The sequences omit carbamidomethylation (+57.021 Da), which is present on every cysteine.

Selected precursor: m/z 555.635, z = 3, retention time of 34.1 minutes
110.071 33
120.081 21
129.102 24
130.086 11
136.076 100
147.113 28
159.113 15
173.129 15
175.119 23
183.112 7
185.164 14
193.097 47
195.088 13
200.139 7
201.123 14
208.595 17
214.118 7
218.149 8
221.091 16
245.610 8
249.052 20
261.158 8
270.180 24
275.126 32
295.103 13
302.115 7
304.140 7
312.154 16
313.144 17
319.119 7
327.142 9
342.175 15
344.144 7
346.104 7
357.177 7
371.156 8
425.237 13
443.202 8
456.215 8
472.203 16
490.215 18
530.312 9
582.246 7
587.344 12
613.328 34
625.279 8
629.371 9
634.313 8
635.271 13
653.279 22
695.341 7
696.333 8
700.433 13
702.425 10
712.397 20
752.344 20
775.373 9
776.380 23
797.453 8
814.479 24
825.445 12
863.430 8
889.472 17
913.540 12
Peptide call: HHNTYVVNLNNLVK (0.99)
Modifications: none; Chemical formula: C74H117N23O21; Monoisotopic mass: 1663.8794 Da; Intensity explained: 44%; Bonds covered: 9 of 13; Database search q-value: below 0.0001; Neutral mass: 1663.883 Da; Residues whose order the peaks leave open: N10-V13
Interpreted peaks: 110.071 = imm. H, 129.102 = y1-H2O+, 130.086 = y1-NH3+, 136.076 = imm. Y, 147.113 = y1+, 195.088 = b3++, 245.610 = b4++, 275.126 = b2+, 327.142 = b5++, 342.175 = NLN internal, 371.156 = b3-H2O+, 472.203 = b4-H2O+, 490.215 = b4+, 587.344 = y5+, 625.279 = a5+, 635.271 = b5-H2O+, 653.279 = b5+, 700.433 = y6+, 752.344 = b6+, 797.453 = y7-NH3+, 814.479 = y7+, 913.540 = y8+

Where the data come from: The proteins underwent trypsin digestion. The instrument in this experiment was Q Exactive; ions were fragmented by HCD.